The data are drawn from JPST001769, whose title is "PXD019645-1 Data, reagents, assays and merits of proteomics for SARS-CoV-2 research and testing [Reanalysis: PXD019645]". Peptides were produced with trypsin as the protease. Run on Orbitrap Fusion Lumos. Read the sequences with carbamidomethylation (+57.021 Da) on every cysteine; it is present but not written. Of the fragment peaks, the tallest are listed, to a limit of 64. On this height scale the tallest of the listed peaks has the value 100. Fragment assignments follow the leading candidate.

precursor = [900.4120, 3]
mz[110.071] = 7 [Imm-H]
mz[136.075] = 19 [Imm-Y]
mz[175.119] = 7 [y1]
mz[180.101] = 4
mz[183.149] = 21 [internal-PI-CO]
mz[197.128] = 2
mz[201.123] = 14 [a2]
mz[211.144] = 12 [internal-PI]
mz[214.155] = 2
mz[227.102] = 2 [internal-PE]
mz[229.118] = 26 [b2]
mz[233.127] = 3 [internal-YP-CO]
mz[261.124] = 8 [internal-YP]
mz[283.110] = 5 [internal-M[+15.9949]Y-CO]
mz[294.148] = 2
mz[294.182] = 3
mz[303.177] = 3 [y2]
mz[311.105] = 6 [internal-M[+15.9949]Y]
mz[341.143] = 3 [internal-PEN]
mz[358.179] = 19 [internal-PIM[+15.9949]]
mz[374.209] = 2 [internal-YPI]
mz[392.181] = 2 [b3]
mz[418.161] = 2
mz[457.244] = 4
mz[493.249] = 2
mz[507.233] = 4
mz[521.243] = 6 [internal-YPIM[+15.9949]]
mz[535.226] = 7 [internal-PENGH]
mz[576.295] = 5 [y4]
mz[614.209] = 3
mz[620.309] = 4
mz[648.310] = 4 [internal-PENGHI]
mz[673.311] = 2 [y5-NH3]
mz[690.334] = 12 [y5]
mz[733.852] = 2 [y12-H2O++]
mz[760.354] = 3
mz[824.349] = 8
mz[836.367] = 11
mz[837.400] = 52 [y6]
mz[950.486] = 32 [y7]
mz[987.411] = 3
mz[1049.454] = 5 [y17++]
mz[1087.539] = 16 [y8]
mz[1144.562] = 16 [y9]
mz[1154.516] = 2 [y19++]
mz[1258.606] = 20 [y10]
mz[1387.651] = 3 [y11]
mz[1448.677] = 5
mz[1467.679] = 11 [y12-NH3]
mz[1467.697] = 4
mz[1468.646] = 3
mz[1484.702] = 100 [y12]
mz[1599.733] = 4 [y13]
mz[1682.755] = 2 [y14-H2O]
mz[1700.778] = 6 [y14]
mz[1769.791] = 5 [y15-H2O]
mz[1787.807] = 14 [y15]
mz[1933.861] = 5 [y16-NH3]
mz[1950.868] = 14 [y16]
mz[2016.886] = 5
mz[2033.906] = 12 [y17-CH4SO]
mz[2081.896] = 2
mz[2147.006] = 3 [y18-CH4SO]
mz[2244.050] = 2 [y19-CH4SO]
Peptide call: VEYPIM[+15.9949]YSTDPENGHIFNCIQR 99%
Precursor error: -0.5 ppm
Matched intensity: 87%
Bonds covered: 18 of 21
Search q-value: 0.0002
Measured neutral mass: 2698.214 Da